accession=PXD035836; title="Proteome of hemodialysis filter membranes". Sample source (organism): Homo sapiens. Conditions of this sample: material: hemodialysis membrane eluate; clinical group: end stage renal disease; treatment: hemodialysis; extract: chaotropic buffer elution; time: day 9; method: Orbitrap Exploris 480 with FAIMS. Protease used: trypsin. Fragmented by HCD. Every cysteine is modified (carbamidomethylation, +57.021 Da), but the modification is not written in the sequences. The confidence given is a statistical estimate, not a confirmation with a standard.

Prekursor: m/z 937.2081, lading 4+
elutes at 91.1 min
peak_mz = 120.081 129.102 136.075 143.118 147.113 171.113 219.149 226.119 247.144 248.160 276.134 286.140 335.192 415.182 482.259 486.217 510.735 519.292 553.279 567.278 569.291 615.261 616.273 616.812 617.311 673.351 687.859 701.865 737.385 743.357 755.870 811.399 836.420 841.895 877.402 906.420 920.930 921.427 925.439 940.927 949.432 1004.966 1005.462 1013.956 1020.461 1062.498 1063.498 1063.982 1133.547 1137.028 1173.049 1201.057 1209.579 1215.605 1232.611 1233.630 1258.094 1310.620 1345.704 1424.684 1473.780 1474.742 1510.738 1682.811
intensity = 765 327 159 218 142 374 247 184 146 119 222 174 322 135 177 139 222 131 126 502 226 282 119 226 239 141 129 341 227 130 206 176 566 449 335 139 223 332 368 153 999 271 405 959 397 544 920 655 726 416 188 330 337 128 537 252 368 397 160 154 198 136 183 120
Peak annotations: y1 (147.11) | y2 (248.16) | y3 (335.19) | y4 (482.26) | y5 (569.29) | y7 (811.40) | y8 (925.44) | y9 (1062.50) | y10 (1209.58) | y11 (1310.62) | y13 (1510.74) | y13^2 (755.87) | y15^2 (841.90) | y16^2 (877.40) | y17^2 (920.93) | y18^2 (949.43) | y19^2 (1013.96) | y20^2 (1063.50) | y21^2 (1137.03) | y23^2 (1201.06) | b2 (171.11) | b3 (286.14) | b4 (415.18) | b5 (486.22) | b6 (615.26) | b7 (743.36) | b8 (906.42) | b9 (1020.46) | b9^2 (510.74) | b10 (1133.55) | b10^2 (567.28) | b11 (1232.61) | b11^2 (616.81) | b12 (1345.70) | b12^2 (673.35) | b13^2 (701.87) | b14 (1473.78) | b14^2 (737.39) | y1-H2O (129.10) | y18-NH3^2 (940.93) | y19-H2O^2 (1004.97) | b11-NH3 (1215.61) | a2 (143.12) | int. FV-CO (219.15) | int. FV (247.14) | int. GAF (276.13) | int. KYNL (519.29) | immonium F (120.08) | immonium Y (136.08) | b11^2 13C (617.31) | y17^2 13C (921.43) | y19-H2O^2 13C (1005.46)
Possible peptides:
- VADEAEKYNLVLGAFVEGSAGDSLTFHNNQSFSTK | secure, 99%
Mods: none; Molecular formula: C165H249N43O57; Theoretical neutral mass: 3744.7907 Da; Precursor error: +3.3 ppm; Organism: Homo sapiens